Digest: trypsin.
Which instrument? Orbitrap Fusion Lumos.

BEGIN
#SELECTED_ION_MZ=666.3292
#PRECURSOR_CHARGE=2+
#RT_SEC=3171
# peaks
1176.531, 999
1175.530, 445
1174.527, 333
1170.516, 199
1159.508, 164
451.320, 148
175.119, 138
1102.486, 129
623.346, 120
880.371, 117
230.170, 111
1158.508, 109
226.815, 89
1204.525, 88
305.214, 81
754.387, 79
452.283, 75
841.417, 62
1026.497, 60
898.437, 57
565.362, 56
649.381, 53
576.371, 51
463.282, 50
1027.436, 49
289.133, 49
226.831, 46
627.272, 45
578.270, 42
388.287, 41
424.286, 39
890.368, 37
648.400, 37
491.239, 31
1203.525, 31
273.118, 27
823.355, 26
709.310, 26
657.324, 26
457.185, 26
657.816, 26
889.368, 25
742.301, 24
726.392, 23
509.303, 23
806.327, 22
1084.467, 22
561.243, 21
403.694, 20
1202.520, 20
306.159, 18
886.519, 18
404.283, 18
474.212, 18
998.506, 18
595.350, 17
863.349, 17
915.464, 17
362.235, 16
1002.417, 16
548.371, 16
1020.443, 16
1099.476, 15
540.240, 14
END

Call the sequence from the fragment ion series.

The precursor m/z of 666.3292 at charge 2+ translates to a neutral mass of 1330.644 Da.

The y-ion series, read from the C-terminus, with a start of 19.018 (water plus a proton):
y1 175.119: +156.101 = R
y2 306.159: +131.040 = M
y4 491.239: +185.080 = a gap, perhaps A + N, or G + Q
y5 578.270: +87.031 = S
y6 709.310: +131.040 = M
y7 823.355: +114.045 = N
y8 880.371: +57.016 = G
From the end of the y ladder to the whole peptide (MH+): 451.28 = F with the terminal +304.21

b series read N-terminus first; origin at a proton (1.007):
b1 452.283: +451.276 = F with the terminal +304.21
b2 509.303: +57.020 = G
b3 623.346: +114.043 = N
b4 754.387: +131.041 = M
b5 841.417: +87.030 = S
b6 898.437: +57.020 = G
b7 1026.497: +128.060 = Q
From: last b ion; to: whole peptide (MH+ - H2O); difference: 287.14 = a gap, perhaps M + R, or T + W

The match is the peptide (+304.21)-FGNMSGQMR. Its calculated mass is 1330.645 Da.

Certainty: 99%
Peaks accounted for:
y1: 175.119
int(SGQ): 273.118
y2-17: 289.133
tag ion: 305.214
y2: 306.159
a1: 424.286
b1: 452.283
y4-17: 474.212
y4: 491.239
b2: 509.303
y5-17: 561.243
y5: 578.270
a3: 595.350
b3: 623.346
precursor-18^2: 657.324
precursor-17^2: 657.816
y6: 709.310
a4: 726.392
b4: 754.387
y7-17: 806.327
y7: 823.355
b5: 841.417
y8-17: 863.349
y8: 880.371
b6: 898.437
a7: 998.506
b7: 1026.497